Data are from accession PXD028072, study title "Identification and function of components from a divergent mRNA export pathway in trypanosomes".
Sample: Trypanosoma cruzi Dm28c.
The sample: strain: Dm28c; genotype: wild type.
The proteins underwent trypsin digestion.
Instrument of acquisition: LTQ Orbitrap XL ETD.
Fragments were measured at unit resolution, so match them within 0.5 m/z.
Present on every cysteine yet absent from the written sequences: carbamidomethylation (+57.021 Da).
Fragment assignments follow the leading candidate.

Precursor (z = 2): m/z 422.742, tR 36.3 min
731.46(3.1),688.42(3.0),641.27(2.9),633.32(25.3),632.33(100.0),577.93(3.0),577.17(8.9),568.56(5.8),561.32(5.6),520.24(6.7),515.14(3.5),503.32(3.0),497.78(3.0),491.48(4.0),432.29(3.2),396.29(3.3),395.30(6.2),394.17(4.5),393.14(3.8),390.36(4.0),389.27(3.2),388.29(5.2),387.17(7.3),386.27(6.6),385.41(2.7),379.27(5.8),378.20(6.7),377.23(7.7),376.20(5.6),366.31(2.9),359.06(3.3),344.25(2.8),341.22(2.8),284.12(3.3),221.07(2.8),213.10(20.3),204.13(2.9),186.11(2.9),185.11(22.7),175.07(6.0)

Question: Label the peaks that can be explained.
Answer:
| m/z | ion |
|---|---|
| 204.13 | y2 |
| 432.29 | y4 |
| 561.32 | y5 |
| 632.33 | y6 |
| 731.46 | y7 |
| 213.10 | b2 |
| 284.12 | b3 |
| 641.27 | b6 |
| 395.30 | b4-H2O |
| 185.11 | a2 |
| 633.32 | y6 iso1 |

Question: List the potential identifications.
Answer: {"LVAELDGK": "99%"}

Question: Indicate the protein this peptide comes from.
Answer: Splicing factor TSR1 (TCDM_01758, V5B896), residues 90 to 97.